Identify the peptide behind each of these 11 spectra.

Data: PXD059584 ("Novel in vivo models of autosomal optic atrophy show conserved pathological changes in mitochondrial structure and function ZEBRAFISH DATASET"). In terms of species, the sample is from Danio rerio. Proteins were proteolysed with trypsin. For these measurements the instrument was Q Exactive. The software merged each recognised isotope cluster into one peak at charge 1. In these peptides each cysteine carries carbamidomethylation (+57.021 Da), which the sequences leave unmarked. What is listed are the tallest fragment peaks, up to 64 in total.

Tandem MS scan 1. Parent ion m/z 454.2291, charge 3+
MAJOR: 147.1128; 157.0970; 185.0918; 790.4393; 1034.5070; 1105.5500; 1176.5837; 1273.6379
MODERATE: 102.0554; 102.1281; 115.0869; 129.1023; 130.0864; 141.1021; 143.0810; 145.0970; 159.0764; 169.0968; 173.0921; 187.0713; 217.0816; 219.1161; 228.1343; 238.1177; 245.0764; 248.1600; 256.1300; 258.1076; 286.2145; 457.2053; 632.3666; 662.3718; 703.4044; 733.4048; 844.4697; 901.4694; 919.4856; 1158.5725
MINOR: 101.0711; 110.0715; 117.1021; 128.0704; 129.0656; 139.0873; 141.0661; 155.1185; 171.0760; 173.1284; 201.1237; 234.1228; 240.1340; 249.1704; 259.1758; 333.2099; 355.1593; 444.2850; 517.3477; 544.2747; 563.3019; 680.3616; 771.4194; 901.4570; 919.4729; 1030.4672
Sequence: SPAADESADRITK, 99%
Formula: C55H93N17O23
Calculated mass: 1359.6630 Da
Precursor error: +1.8 ppm
Explained intensity: 80%
Annotated peaks:
102.06,imm E
115.09,internal AA-CO
129.10,y1-H2O
130.09,y1-NH3
141.07,internal SA-H2O
141.10,internal PA-CO
143.08,internal AA
147.11,y1
157.10,a2
159.08,internal SA
169.10,internal PA
185.09,b2
187.07,internal AD
217.08,internal ES
228.13,a3
238.12,b3-H2O
240.13,internal PAA
245.08,internal DE
248.16,y2
256.13,b3
258.11,internal AAD
259.18,y4 2+
355.16,internal PAAD
517.35,y4
544.27,y10-H2O 2+
632.37,y5
703.40,y6
790.44,y7
901.47,y8-H2O
919.49,y8
1034.51,y9
1105.55,y10
1158.57,y11-H2O
1176.58,y11
1273.64,y12

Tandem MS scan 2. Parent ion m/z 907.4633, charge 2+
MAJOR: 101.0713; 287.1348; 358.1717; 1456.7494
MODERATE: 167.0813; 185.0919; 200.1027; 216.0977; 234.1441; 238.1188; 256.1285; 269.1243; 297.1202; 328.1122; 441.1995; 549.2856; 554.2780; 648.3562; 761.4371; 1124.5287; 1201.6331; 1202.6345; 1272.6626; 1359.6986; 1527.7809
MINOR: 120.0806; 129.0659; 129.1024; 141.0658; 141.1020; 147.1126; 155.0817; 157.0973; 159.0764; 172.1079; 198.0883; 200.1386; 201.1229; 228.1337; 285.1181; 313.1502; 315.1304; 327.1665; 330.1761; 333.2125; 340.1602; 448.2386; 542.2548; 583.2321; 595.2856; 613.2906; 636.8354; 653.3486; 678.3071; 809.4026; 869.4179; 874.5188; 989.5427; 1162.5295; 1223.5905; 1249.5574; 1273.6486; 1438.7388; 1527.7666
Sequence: ASQAPSAPDDLIVTDVSK, 99%
Formula: C77H128N20O30
Calculated mass: 1812.9105 Da
Precursor error: +0.8 ppm
Explained intensity: 84%
Source protein: Titin isoform X1 (ttn.2, A0AC58GHF7)
Location: 19660-19677
Annotated peaks:
101.07,imm Q
129.10,y1-H2O
141.07,b2-H2O
147.11,y1
157.10,internal PS-CO
159.08,b2
167.08,internal PS-H2O
172.11,internal QA-CO
185.09,internal PS
198.09,internal SQ-H2O
200.10,internal QA
201.12,internal VT
216.10,internal SQ
234.14,y2
238.12,internal APS-H2O
256.13,internal APS
269.12,b3-H2O
287.13,b3
327.17,internal APSA
328.11,internal PDD
330.18,a4
333.21,y3
340.16,b4-H2O
358.17,b4
441.20,internal PDDL
448.24,y4
542.25,b6
549.29,y5
554.28,internal PDDLI
583.23,internal PSAPDD
595.29,b7-H2O
613.29,b7
636.84,y12 2+
648.36,y6
653.35,internal PDDLIV
761.44,y7
874.52,y8
989.54,y9
1201.63,y11
1272.66,y12
1359.70,y13
1438.74,y14-H2O
1456.75,y14
1527.78,y15

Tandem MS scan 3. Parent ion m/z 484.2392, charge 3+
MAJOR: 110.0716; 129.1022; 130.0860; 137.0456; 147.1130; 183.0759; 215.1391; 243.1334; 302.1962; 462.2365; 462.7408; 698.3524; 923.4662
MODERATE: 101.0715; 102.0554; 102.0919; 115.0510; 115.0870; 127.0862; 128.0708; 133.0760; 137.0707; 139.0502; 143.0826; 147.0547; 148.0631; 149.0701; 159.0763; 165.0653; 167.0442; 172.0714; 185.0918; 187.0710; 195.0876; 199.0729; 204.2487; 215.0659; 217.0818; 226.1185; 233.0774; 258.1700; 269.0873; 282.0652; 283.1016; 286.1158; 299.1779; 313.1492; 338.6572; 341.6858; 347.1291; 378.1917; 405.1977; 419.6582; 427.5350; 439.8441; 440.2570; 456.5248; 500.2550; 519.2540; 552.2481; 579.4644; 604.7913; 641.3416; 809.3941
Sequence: LEGNNPQGSNHGVK, 99%
Formula: C59H95N21O22
Calculated mass: 1449.6961 Da
Precursor error: -0.2 ppm
Explained intensity: 49%
Source protein: small monomeric GTPase (rab8a, A4FVK4)
Location: 177-190
Annotated peaks:
101.07,imm Q
102.06,imm E
110.07,imm H
129.10,y1-H2O
130.09,y1-NH3
147.11,y1
215.14,a2
243.13,b2
286.12,internal GNN
405.20,y8-NH3 2+
440.26,y4
462.24,y9 2+
462.74,y9 2+ iso1
519.25,y10 2+
604.79,y12 2+
641.34,y6
698.35,y7
809.39,y8-NH3
923.47,y9

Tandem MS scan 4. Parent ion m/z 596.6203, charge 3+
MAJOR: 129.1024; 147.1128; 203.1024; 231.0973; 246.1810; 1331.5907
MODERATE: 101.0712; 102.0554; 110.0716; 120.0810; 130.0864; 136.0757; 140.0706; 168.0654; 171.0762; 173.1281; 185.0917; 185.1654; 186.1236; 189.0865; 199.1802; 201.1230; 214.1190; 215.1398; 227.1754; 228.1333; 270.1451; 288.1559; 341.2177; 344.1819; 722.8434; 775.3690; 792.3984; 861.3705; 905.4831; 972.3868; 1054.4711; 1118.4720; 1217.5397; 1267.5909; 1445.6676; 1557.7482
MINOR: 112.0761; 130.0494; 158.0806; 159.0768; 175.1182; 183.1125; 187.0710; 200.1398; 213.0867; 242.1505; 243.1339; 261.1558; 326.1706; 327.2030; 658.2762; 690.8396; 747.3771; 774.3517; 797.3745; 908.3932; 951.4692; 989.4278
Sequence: TELINVEQSHM[Oxidation]EDVK, 99%
Formula: C74H122N20O29S
Calculated mass: 1786.8407 Da
Precursor error: -0.9 ppm
Explained intensity: 74%
Source protein: Beaded filament structural protein 2, phakinin (bfsp2, A0A286YA92)
Location: 212-226
Annotated peaks:
101.07,imm Q
102.06,imm E
110.07,imm H
129.10,y1-H2O
130.09,y1-NH3
147.11,y1
186.12,internal NV-CO
199.18,internal LI-CO
200.14,internal IN-CO
203.10,a2
213.09,b2-H2O
214.12,internal NV
215.14,internal EL-CO
227.18,internal LI
228.13,internal IN
231.10,b2
243.13,internal EL
246.18,y2
326.17,b3-H2O
327.20,internal INV
341.22,internal LIN
344.18,b3
690.84,y12-CH4SO 2+
722.84,y12 2+
774.35,y6
797.37,y7-CH4SO
861.37,y7
989.43,y8
1118.47,y9
1217.54,y10
1267.59,y11-CH4SO
1331.59,y11
1557.75,y13

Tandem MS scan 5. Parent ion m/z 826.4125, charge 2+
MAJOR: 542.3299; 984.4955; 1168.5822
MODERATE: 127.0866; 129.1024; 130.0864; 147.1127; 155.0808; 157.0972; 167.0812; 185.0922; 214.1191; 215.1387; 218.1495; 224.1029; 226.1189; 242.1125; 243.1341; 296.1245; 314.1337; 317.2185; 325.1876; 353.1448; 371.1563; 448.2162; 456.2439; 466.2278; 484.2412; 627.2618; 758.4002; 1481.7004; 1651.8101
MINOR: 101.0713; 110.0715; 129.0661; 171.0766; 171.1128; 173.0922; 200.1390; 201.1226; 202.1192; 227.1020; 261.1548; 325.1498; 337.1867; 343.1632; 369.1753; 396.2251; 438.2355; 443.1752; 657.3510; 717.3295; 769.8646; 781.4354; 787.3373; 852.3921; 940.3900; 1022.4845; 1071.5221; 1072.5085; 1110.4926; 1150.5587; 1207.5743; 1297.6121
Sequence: IGPSEPSPETDPQVAK, 99%
Formula: C71H114N18O27
Calculated mass: 1650.8101 Da
Precursor error: +0.2 ppm
Explained intensity: 83%
Source protein: Titin isoform X1 (ttn.2, A0AC58GHF7)
Location: 24861-24876
Annotated peaks:
101.07,imm Q
127.09,internal GP-CO
129.10,y1-H2O
130.09,y1-NH3
147.11,y1
155.08,internal GP
157.10,internal PS-CO
167.08,internal PS-H2O
171.11,b2
185.09,internal PS
200.14,y2-H2O
201.12,y2-NH3
218.15,y2
224.10,internal GPS-H2O
226.12,internal PQ
227.10,internal EP
242.11,internal GPS
296.12,internal PSE-H2O
314.13,internal PSE
317.22,y3
325.19,internal PQV
337.19,b4-H2O
371.16,internal GPSE
396.23,internal PQVA
443.18,internal PETD
456.24,a5
466.23,b5-H2O
484.24,b5
542.33,y5
627.26,internal PSPETD
657.35,y6
758.40,y7
769.86,y15 2+
984.50,y9
1071.52,y10
1110.49,b11
1150.56,y11-H2O
1168.58,y11
1297.61,y12
1481.70,y14
1651.81,precursor

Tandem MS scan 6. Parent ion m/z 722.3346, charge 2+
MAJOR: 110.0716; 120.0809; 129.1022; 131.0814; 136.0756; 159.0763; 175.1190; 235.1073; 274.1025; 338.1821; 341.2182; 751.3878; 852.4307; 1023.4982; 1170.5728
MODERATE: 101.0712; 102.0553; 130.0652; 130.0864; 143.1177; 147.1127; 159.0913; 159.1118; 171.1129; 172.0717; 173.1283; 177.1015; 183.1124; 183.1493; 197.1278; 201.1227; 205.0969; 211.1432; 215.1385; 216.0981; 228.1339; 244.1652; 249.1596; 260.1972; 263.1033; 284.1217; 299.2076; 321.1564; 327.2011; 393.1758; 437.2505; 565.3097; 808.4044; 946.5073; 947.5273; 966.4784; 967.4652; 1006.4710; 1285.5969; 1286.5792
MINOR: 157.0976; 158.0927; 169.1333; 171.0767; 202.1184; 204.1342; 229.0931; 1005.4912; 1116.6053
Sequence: SADFGNTWQVYR, 99%
Formula: C65H90N18O20
Calculated mass: 1442.6579 Da
Precursor error: -2.2 ppm
Explained intensity: 70%
Source protein: Laminin subunit beta-1 (lamb1a, Q8JHV7)
Location: 150-161
Annotated peaks:
101.07,imm Q
120.08,imm F
131.08,a2
136.08,imm Y
158.09,y1-NH3
159.08,b2
159.09,imm W
172.07,internal GN
175.12,y1
177.10,internal FG-CO
205.10,internal FG
216.10,internal NT
228.13,internal QV
235.11,internal DF-CO
263.10,internal DF
274.10,b3
321.16,y2-NH3
338.18,y2
437.25,y3
565.31,y4
751.39,y5
852.43,y6
966.48,y7
1005.49,y8-H2O
1006.47,y8-NH3
1023.50,y8
1170.57,y9
1285.60,y10

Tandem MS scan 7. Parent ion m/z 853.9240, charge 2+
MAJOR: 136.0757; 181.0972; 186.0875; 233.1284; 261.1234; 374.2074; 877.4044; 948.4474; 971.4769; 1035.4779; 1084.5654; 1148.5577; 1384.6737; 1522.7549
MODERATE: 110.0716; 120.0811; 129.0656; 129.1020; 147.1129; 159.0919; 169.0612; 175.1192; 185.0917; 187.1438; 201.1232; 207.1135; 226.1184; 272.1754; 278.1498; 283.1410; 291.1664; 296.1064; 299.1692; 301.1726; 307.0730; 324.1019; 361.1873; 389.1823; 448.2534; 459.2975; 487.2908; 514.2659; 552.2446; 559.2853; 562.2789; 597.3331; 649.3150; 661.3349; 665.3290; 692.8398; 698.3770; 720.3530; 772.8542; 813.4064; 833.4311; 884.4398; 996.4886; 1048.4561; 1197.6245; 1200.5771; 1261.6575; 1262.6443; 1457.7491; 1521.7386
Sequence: GQPYLISADTPEM[Oxidation]IR, 99%
Formula: C74H119N19O25S
Calculated mass: 1705.8345 Da
Precursor error: -0.6 ppm
Explained intensity: 47%
Source protein: Nebulin isoform X1 (neb, A0AC58GGB3)
Location: 86-100
Annotated peaks:
136.08,imm Y
169.06,b2-NH3
175.12,y1
186.09,b2
283.14,b3
374.21,internal PYL
389.18,internal QPY
487.29,internal PYLI
559.29,b5
597.33,y5-CH4SO
661.33,y5
813.41,b8-NH3
877.40,y7
948.45,y8
971.48,y9-CH4SO
1035.48,y9
1084.57,y10-CH4SO
1148.56,y10
1261.66,y11

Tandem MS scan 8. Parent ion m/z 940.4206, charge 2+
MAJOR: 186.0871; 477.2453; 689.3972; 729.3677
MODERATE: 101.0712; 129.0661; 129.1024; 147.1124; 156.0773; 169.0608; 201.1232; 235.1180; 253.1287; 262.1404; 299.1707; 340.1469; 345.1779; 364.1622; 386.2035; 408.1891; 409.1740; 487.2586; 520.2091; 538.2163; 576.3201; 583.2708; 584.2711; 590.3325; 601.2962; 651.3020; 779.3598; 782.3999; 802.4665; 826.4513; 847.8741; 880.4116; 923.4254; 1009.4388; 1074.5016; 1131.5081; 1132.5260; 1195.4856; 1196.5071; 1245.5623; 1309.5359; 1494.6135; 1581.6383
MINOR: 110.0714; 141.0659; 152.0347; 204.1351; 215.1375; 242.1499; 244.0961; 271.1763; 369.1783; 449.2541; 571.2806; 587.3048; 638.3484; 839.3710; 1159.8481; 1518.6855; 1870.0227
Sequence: GQLSGQNGEETQLEM[Oxidation]DK, 99%
Formula: C74H122N22O33S
Calculated mass: 1878.8265 Da
Precursor error: +0.1 ppm
Explained intensity: 53%
Source protein: Alkaline phosphatase (alpl, F1Q5B5)
Location: 112-128
Annotated peaks:
101.07,imm Q
129.10,y1-H2O
147.11,y1
169.06,b2-NH3
186.09,b2
201.12,internal LS
242.15,internal QL
262.14,y2
271.18,a3
299.17,b3
345.18,y3-CH4SO
369.18,b4-NH3
386.20,b4
409.17,y3
520.21,y4-H2O
538.22,y4
571.28,b6
587.30,y5-CH4SO
651.30,y5
779.36,y6
839.37,y15-NH3 2+
847.87,y15 2+
880.41,y7
1009.44,y8
1131.51,y10-CH4SO
1245.56,y11-CH4SO
1309.54,y11
1494.61,y13
1581.64,y14

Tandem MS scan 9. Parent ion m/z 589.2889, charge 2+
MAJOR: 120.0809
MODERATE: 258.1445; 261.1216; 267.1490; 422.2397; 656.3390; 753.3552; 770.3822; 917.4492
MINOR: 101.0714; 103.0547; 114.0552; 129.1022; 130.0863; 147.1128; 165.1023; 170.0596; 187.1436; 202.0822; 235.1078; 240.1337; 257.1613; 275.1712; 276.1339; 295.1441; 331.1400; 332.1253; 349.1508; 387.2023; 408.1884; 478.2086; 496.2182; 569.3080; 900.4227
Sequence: [Acetyl]-AFFNSFFQK, 99%
Formula: C59H76N12O14
Calculated mass: 1176.5604 Da
Precursor error: +2.4 ppm
Explained intensity: 95%
Source protein: Annexin (anxa1b, A0AB32TWG9)
Location: 2-10
Annotated peaks:
101.07,imm Q
114.06,b1
120.08,imm F
129.10,y1-H2O
130.09,y1-NH3
147.11,y1
202.08,internal NS
235.11,internal SF
257.16,y2-H2O
258.14,y2-NH3
261.12,b2
267.15,internal FF-CO
275.17,y2
276.13,internal FQ
295.14,internal FF
331.14,internal FNS-H2O
349.15,internal FNS
408.19,b3
422.24,y3
496.22,internal FFNS
569.31,y4
656.34,y5
753.36,y6-NH3
770.38,y6
900.42,y7-NH3
917.45,y7

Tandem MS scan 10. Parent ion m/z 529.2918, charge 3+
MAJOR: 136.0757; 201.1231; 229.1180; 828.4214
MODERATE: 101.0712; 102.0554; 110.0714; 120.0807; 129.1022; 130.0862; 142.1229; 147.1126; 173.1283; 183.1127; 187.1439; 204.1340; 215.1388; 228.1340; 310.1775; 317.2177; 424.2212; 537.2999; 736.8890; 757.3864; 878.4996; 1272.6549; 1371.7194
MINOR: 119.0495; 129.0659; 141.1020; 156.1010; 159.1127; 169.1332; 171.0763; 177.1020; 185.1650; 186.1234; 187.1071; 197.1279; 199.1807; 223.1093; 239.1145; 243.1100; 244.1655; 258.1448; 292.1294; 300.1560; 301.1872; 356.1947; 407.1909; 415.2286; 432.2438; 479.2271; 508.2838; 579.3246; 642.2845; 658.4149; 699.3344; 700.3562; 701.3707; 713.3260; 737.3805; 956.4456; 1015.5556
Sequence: ITVGAEHGYLIDLGK, 99%
Formula: C72H116N18O22
Calculated mass: 1584.8512 Da
Precursor error: +1.5 ppm
Explained intensity: 39%
Source protein: FRAS1-related extracellular matrix 2b (frem2b, B6IDE7)
Location: 1648-1662
Annotated peaks:
102.06,imm E
110.07,imm H
129.10,y1-H2O
130.09,y1-NH3
136.08,imm Y
147.11,y1
159.11,y3 2+
186.12,y2-H2O
187.11,y2-NH3
187.14,a2
197.13,b2-H2O
204.13,y2
215.14,b2
228.13,internal VGA
258.14,internal TVG
317.22,y3
432.24,y4
508.28,y9 2+
658.41,y6
736.89,y14 2+
878.50,y8
1015.56,y9
1272.65,y12
1371.72,y13

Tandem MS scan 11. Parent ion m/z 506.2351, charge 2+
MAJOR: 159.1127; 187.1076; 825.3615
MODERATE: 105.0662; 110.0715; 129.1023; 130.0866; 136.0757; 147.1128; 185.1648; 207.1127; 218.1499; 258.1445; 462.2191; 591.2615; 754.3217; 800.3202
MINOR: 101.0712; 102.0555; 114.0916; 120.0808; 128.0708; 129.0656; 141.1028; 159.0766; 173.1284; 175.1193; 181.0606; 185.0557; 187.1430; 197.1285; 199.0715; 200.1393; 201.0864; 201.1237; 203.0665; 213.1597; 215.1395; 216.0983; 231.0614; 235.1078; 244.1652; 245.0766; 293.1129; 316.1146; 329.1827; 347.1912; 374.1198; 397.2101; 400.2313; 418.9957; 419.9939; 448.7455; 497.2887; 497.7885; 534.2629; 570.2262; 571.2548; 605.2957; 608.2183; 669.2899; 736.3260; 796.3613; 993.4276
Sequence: SVAYEDEAK, 99%
Formula: C43H66N10O18
Calculated mass: 1010.4557 Da
Precursor error: -0.0 ppm
Explained intensity: 71%
Source protein: Titin isoform X1 (ttn.1, A0AC58GHJ4)
Location: 6175-6183
Annotated peaks:
102.06,imm E
129.10,y1-H2O
130.09,y1-NH3
136.08,imm Y
147.11,y1
159.11,a2
187.11,b2
200.14,y2-H2O
201.09,internal EA
201.12,y2-NH3
207.11,internal AY-CO
218.15,y2
235.11,internal AY
245.08,internal ED
258.14,b3
293.11,internal YE
316.11,internal DEA
329.18,y3-H2O
347.19,y3
374.12,internal EDE
462.22,y4
591.26,y5
754.32,y6
825.36,y7